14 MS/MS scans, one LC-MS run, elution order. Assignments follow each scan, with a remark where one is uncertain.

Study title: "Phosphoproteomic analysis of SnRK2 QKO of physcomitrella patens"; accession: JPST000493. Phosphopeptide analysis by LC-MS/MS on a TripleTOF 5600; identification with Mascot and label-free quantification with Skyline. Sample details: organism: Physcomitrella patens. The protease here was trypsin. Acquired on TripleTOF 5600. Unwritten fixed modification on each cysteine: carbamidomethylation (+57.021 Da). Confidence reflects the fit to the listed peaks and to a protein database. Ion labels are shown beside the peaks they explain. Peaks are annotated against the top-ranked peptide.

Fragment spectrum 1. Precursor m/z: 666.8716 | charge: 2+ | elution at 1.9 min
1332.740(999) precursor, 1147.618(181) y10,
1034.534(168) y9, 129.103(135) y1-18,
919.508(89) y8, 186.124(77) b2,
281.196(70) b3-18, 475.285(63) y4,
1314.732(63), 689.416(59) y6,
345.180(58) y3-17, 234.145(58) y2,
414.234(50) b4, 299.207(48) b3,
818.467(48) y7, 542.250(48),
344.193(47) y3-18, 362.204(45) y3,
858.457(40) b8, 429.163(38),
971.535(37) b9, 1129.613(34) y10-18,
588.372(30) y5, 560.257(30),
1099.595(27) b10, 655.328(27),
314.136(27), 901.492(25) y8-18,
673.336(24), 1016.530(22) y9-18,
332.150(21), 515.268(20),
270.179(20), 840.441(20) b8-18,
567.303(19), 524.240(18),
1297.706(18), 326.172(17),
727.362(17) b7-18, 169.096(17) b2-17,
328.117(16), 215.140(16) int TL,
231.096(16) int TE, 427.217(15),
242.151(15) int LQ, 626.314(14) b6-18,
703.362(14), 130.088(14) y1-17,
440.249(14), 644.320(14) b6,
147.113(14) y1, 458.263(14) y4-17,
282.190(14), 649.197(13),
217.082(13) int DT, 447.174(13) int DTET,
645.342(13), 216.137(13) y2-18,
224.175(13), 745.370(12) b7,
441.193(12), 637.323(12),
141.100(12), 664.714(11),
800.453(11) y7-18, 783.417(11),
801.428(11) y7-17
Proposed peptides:
#1 GKLDTETLLQSK (confidence 99%)
Modifications: none

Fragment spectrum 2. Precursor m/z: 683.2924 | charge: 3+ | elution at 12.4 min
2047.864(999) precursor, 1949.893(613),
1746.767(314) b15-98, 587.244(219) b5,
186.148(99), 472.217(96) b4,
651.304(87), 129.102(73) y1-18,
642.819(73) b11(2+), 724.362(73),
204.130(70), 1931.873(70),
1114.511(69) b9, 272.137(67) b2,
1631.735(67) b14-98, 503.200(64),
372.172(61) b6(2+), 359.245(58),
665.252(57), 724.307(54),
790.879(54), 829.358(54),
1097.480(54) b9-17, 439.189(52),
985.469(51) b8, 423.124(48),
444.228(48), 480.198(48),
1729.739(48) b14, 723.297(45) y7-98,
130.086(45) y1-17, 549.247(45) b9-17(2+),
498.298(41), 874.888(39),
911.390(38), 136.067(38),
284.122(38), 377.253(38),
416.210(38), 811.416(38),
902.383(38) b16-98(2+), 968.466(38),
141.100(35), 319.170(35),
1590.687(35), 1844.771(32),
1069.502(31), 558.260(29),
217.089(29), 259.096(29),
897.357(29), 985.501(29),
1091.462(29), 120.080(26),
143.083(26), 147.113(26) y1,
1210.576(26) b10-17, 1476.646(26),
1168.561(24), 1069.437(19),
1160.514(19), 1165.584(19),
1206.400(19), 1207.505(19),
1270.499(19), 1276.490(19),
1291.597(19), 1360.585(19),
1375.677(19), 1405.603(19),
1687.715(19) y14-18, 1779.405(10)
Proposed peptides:
#1 RDAEDRLEELGYDS[+79.9663]DGK (confidence 99%)
Modifications: phosphorylation on S14

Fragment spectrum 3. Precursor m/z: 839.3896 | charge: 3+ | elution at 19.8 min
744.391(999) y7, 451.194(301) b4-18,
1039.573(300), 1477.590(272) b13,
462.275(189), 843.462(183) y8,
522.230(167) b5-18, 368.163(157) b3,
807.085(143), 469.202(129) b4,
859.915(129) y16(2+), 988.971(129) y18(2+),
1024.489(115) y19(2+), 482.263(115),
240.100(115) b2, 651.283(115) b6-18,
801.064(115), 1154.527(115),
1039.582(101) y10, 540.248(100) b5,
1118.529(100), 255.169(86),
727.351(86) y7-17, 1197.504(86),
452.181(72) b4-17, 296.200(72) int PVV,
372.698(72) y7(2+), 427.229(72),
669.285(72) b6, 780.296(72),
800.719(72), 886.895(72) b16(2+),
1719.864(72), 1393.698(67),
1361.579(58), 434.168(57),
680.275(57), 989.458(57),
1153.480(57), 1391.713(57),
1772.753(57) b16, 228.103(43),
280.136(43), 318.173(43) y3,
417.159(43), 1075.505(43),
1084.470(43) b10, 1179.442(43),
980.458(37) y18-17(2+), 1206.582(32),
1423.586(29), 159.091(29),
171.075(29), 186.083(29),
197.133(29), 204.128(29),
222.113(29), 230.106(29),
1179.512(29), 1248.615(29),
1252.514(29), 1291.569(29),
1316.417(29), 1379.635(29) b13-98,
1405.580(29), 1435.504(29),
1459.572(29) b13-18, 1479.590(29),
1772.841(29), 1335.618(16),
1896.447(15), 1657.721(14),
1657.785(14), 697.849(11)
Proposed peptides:
#1 [-17.0265]-QQQTAEEGKTS[+79.9663]PEPVVPSIENGK (confidence 90%)
#2 [-17.0265]-QQQTAEEGKT[+79.9663]SPEPVVPSIENGK (confidence 10%)
Modifications: cyclisation to pyroglutamate on the N-terminus and phosphorylation on S11

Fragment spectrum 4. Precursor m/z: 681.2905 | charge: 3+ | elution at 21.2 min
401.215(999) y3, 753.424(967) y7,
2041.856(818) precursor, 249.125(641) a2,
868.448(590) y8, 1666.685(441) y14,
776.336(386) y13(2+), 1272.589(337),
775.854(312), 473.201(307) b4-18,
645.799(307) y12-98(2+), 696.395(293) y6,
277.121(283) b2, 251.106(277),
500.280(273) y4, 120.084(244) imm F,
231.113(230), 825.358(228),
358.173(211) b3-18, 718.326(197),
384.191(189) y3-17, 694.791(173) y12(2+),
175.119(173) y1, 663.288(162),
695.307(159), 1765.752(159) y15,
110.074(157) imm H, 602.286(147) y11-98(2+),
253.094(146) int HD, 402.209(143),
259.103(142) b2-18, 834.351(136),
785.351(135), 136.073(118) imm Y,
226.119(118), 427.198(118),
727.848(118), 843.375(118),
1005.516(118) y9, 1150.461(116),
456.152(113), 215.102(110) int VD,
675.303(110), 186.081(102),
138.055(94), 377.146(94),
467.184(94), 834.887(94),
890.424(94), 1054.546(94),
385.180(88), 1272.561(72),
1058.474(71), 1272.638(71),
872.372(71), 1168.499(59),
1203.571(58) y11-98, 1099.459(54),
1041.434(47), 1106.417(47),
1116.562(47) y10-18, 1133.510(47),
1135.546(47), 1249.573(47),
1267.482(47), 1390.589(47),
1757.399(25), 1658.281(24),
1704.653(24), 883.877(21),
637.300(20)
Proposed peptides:
#1 EFVDYSS[+79.9663]EHDGPVVPER (confidence 98%)
Modifications: phosphorylation on S7

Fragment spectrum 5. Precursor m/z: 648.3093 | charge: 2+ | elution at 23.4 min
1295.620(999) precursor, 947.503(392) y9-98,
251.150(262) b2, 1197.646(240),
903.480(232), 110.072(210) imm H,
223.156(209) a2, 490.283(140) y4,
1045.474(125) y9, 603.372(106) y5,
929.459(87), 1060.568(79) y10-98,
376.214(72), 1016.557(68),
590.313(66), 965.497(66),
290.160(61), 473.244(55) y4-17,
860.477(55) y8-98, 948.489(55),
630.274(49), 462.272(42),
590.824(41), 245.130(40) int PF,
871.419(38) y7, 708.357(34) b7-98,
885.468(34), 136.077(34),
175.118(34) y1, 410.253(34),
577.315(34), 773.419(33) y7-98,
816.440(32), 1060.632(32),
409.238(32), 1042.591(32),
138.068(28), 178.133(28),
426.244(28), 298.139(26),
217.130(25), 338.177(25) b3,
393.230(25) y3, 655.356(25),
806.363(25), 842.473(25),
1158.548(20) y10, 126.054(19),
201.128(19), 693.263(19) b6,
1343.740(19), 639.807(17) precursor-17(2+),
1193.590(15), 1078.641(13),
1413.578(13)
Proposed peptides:
#1 HLSSTS[+79.9663]LPFAR (confidence 45%)
#2 HLSST[+79.9663]SLPFAR (confidence 40%)
#3 HLSS[+79.9663]TSLPFAR (confidence 15%)

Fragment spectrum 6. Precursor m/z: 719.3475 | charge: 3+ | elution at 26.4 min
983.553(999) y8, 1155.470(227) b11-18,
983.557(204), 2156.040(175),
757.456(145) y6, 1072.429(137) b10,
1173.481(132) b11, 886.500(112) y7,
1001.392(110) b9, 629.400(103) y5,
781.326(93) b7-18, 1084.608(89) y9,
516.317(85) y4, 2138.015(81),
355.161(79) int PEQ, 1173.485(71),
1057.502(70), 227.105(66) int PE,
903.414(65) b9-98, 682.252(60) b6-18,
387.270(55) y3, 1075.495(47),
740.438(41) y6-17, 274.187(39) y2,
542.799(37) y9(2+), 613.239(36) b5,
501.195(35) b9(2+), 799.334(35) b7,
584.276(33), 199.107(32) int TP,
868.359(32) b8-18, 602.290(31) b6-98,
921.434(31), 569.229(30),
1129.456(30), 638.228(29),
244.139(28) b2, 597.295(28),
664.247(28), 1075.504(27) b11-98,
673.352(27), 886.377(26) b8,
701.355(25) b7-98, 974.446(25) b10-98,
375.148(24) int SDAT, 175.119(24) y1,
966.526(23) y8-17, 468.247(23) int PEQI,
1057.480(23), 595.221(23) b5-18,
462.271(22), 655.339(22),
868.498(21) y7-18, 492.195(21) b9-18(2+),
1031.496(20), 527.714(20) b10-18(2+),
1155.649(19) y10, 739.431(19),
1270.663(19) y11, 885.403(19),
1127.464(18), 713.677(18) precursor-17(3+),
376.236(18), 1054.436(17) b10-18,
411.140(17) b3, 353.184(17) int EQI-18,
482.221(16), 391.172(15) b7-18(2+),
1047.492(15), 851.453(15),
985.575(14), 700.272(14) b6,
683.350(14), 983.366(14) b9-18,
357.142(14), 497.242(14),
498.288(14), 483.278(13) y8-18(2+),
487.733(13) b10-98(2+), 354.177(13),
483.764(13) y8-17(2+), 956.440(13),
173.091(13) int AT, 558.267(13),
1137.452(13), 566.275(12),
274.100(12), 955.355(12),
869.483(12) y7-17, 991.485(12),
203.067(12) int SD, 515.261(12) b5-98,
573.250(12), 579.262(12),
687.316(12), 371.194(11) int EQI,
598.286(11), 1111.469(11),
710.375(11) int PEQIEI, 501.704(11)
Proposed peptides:
#1 SRS[+79.9663]TTSVSDATPEQIEIVR (confidence 85%)
#2 SRST[+79.9663]TSVSDATPEQIEIVR (confidence 5%)
Modifications: phosphorylation on S3

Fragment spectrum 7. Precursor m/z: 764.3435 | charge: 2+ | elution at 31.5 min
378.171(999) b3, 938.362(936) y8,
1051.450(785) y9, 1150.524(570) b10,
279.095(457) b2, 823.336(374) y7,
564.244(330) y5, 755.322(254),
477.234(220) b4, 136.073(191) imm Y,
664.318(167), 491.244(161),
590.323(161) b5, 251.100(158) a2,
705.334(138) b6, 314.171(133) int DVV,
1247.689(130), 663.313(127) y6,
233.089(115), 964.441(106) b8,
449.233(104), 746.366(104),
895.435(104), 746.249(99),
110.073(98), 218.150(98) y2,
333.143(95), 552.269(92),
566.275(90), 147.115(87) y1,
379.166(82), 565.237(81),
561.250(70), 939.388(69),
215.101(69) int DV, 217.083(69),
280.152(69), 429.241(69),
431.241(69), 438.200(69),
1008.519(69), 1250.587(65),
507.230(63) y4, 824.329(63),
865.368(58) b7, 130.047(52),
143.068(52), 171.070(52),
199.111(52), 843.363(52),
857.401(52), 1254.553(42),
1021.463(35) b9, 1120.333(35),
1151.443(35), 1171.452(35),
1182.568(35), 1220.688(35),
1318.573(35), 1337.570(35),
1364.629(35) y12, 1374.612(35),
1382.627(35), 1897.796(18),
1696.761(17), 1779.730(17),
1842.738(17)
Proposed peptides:
#1 YDVVLDCVGECAK (confidence 99%)
Modifications: only the fixed ones

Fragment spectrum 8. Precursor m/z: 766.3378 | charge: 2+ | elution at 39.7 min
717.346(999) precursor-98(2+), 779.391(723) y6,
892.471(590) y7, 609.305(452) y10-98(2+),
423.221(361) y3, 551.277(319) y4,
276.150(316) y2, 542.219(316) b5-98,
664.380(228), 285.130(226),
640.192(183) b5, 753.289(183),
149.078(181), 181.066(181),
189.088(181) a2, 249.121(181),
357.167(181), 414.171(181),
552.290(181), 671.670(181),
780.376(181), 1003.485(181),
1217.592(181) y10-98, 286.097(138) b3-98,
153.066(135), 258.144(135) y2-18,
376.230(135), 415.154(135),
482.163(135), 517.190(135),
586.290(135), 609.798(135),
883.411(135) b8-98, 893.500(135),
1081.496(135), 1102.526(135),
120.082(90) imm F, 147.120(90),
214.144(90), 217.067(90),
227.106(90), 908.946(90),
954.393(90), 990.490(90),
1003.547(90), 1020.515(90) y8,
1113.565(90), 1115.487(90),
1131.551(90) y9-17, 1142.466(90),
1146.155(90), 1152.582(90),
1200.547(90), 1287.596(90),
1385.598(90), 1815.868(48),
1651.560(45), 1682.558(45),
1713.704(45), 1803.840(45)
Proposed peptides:
#1 SES[+79.9663]QQLDLQFEK (confidence 90%)
#2 S[+79.9663]ESQQLDLQFEK (confidence 5%)
Modifications: phosphorylation on S3

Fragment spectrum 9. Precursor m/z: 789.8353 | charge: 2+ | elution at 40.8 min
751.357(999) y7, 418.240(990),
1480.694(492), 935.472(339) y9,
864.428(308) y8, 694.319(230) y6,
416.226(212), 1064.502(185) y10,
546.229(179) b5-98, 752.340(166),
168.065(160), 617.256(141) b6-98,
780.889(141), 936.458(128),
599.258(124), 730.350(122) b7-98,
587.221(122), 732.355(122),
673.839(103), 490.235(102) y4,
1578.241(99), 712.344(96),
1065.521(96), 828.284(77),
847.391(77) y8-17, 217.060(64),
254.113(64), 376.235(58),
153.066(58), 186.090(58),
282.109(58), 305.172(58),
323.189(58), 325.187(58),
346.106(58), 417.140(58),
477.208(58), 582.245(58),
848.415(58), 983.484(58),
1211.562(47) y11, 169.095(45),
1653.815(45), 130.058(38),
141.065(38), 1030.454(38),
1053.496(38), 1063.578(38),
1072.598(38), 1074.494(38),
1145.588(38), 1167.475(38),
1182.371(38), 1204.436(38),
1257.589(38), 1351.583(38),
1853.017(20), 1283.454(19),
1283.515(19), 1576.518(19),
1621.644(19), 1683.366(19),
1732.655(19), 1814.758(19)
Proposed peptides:
#1 S[+79.9663]LSM[+15.9949]EALGGFNNSR (confidence 85%)
#2 SLS[+79.9663]M[+15.9949]EALGGFNNSR (confidence 10%)
Modifications: phosphorylation on S1 and oxidation on M4

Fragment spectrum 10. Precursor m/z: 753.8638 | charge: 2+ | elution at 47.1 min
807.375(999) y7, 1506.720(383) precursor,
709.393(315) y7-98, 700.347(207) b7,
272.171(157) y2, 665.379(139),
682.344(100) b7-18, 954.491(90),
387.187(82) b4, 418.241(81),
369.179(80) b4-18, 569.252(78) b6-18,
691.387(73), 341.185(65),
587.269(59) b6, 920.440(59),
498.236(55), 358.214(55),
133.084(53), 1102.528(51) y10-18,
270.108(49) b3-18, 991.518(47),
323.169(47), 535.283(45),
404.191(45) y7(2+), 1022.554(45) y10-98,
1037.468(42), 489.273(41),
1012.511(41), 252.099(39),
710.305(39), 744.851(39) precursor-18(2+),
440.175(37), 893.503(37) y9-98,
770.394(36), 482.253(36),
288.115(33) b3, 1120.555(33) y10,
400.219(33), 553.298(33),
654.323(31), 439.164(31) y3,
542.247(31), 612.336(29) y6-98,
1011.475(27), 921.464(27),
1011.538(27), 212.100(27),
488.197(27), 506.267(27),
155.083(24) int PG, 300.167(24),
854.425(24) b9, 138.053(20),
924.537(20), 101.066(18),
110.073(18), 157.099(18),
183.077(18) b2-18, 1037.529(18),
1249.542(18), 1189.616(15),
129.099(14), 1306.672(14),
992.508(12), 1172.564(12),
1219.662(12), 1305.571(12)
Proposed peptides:
#1 EASVEAIPGLTS[+79.9663]PR (confidence 99%)
Modifications: phosphorylation on S12

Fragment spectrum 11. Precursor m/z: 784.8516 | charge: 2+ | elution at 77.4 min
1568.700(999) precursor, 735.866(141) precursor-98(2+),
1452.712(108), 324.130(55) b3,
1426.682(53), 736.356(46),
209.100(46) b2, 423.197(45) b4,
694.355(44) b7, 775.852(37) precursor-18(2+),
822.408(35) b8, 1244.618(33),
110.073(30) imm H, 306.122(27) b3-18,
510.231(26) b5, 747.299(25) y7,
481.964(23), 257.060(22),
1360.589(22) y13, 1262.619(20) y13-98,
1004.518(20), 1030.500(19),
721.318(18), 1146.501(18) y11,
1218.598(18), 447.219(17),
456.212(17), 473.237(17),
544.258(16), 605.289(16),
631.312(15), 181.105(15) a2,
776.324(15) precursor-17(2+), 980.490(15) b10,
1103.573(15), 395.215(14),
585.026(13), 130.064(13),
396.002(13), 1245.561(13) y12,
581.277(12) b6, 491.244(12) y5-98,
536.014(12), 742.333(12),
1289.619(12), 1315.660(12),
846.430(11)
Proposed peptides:
#1 HADVSALQSATSSS[+79.9663]K (confidence 40%)
#2 HADVSALQSATS[+79.9663]SSK (confidence 25%)
#3 HADVSALQSATSS[+79.9663]SK (confidence 20%)
#4 HADVSALQSAT[+79.9663]SSSK (confidence 10%)

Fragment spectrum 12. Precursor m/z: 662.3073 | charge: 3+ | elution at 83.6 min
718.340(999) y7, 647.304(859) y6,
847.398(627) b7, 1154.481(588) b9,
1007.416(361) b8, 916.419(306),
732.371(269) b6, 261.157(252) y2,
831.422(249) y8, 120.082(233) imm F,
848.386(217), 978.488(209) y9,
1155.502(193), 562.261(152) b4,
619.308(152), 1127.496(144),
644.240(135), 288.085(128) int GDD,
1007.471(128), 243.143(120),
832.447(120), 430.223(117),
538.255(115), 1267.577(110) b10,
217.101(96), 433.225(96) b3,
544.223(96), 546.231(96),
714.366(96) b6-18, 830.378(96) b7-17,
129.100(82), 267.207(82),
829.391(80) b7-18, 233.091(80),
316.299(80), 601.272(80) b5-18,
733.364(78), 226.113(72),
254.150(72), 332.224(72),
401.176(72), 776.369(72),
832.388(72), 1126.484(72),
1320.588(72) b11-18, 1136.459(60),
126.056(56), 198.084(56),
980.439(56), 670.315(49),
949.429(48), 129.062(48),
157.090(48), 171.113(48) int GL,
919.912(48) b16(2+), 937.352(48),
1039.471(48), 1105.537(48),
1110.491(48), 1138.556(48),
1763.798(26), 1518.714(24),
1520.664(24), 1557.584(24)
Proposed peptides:
#1 ERFEGLDCFLAGDDVNK (confidence 99%)
Modifications: only the fixed ones

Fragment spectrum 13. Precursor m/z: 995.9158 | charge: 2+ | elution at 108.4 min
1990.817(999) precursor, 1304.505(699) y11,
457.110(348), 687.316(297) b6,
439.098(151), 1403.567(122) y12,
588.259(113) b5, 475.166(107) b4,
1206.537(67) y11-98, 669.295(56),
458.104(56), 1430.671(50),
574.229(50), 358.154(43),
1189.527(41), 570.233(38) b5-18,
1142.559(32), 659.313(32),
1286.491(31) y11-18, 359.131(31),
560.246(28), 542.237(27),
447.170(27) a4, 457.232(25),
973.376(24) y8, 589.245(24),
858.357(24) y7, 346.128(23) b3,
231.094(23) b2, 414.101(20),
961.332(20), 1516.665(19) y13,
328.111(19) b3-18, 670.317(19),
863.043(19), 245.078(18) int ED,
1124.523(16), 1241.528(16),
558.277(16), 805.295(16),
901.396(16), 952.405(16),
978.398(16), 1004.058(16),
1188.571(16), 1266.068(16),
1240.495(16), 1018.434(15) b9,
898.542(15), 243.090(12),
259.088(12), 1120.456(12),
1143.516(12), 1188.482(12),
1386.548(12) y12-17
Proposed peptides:
#1 TEDEIVPSM[+15.9949]DTQESS[+79.9663]VK (confidence 40%)
#2 TEDEIVPSM[+15.9949]DTQES[+79.9663]SVK (confidence 35%)
#3 TEDEIVPSM[+15.9949]DT[+79.9663]QESSVK (confidence 10%)

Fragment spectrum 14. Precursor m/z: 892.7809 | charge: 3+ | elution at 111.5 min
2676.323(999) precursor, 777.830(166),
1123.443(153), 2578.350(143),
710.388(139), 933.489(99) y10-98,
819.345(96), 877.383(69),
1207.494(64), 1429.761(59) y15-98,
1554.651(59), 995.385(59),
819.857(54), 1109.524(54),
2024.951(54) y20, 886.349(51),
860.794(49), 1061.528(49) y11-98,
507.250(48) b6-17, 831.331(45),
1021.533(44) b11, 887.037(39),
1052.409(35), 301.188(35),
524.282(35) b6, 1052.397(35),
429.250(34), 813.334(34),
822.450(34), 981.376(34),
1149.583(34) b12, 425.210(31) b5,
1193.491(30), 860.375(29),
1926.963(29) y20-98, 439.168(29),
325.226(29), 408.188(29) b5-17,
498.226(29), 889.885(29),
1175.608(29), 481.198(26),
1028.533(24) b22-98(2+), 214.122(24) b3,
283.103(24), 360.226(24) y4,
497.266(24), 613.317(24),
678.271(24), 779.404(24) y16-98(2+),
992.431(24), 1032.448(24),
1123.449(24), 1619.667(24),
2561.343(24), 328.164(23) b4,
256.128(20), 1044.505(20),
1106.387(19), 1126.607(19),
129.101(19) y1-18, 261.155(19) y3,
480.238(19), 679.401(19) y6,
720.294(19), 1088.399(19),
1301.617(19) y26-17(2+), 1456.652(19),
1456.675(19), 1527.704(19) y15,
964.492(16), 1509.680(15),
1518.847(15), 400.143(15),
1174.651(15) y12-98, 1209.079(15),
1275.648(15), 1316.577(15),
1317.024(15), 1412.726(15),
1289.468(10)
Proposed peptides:
#1 GGVNPVKPGTNQPGTLQGGGT[+79.9663]RYVGGK (confidence 95%)
Modifications: phosphorylation on T21